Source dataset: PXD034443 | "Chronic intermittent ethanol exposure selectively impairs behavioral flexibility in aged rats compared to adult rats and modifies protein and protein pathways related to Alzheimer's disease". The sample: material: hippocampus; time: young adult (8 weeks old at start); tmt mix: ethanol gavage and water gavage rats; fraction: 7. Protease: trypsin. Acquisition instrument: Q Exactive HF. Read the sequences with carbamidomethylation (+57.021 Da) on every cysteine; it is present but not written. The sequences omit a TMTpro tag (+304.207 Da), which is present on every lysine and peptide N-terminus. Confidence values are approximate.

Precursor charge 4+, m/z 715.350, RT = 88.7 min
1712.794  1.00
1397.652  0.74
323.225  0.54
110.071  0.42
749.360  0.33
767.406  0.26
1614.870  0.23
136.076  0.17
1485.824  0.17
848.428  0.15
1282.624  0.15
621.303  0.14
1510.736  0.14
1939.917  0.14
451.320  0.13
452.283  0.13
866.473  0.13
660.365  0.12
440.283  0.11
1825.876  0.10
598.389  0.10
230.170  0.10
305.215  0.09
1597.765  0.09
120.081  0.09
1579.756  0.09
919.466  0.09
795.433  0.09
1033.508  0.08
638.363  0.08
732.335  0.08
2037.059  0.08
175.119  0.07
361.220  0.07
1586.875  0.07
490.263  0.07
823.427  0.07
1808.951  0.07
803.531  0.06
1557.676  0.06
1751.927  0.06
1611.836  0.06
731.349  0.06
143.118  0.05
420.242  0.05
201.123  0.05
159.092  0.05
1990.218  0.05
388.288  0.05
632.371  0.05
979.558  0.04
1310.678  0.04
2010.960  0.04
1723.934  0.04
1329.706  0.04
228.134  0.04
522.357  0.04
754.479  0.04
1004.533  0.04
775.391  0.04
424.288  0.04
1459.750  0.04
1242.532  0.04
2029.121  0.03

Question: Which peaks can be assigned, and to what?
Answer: 136.076 -> imm Y; 175.119 -> y1+; 201.123 -> internal LS; 228.134 -> internal LN; 305.215 -> tag ion; 361.220 -> y3+; 420.242 -> b1+; 490.263 -> y4+; 621.303 -> y5+; 731.349 -> y6-H2O+; 732.335 -> y6-NH3+; 749.360 -> y6+; 848.428 -> y7+; 919.466 -> y8+; 1004.533 -> b6+; 1033.508 -> y9+; 1282.624 -> b8+; 1397.652 -> b9+; 1510.736 -> b10+; 1579.756 -> b11-H2O+; 1597.765 -> b11+; 1712.794 -> b12+; 1825.876 -> b13+; 1939.917 -> b14+; 2010.960 -> b15+

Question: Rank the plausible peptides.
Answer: DALRDEYDDLSDLNAVQMESVR
Match confidence: 99%

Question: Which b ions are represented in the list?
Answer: b1, b6, b8, b9, b10, b11, b12, b13, b14 and b15.

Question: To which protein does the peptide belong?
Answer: Membrane-associated progesterone receptor component 2 (Pgrmc2, Q5XIU9), residues 157 to 178.